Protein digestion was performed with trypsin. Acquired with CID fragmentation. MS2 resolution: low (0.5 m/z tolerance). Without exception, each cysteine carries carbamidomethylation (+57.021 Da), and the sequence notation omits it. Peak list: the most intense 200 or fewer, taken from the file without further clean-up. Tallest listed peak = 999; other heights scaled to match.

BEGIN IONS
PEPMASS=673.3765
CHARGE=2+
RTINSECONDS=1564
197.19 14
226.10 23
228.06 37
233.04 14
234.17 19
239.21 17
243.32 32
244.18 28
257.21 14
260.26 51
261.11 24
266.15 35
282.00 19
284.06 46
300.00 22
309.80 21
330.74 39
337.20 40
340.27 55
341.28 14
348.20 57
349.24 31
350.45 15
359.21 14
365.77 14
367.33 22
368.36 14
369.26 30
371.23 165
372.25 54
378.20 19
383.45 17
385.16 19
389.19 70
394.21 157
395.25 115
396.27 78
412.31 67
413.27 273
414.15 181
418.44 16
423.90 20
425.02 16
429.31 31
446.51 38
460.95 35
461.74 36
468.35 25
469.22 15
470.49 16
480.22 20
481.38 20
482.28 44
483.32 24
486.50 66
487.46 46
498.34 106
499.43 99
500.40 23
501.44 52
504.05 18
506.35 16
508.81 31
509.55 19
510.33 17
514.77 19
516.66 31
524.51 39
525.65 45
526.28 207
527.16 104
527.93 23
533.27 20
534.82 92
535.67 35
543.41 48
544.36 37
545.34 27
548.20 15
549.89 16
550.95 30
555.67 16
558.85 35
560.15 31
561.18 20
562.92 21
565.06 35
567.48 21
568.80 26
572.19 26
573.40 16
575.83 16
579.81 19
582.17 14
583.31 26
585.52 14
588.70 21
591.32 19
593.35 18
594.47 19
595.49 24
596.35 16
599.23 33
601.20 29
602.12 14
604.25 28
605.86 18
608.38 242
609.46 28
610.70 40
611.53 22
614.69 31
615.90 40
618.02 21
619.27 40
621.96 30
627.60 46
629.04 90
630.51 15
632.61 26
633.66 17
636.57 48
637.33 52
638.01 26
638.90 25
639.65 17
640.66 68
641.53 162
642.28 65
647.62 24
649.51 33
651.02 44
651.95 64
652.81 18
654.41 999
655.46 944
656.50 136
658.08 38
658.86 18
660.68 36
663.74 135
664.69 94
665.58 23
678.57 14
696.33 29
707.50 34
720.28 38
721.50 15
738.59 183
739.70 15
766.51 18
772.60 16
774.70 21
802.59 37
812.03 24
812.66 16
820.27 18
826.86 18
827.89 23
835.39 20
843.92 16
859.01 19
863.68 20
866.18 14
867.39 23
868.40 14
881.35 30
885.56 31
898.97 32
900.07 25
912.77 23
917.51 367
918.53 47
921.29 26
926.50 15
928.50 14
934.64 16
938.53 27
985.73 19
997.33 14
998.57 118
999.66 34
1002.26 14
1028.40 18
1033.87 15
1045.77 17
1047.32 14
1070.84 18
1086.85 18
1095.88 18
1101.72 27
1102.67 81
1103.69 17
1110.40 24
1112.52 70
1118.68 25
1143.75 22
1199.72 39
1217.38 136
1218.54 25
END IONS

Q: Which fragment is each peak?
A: 348.20 y3 +NSK; 608.38 y5 +FI; 707.50 y6 +V; 917.51 y8 +PL; 1102.67 y10 +GQ; 429.31 b4; 526.28 b5 +P; 738.59 b7 +LV; 885.56 b8 +F; 998.57 b9 +I; 226.10 b2-H2O; 284.06 b3-NH3; 498.34 a5; 739.70 b7+i; 918.53 y8+i; 999.66 b9+i; 1103.69 y10+i

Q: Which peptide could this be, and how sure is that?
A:
  KDGQPLVFINSK, 99%

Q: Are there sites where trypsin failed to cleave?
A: Yes, 1; the enzyme did not cut after K1.

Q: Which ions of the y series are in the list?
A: y3, y5, y6, y8 and y10.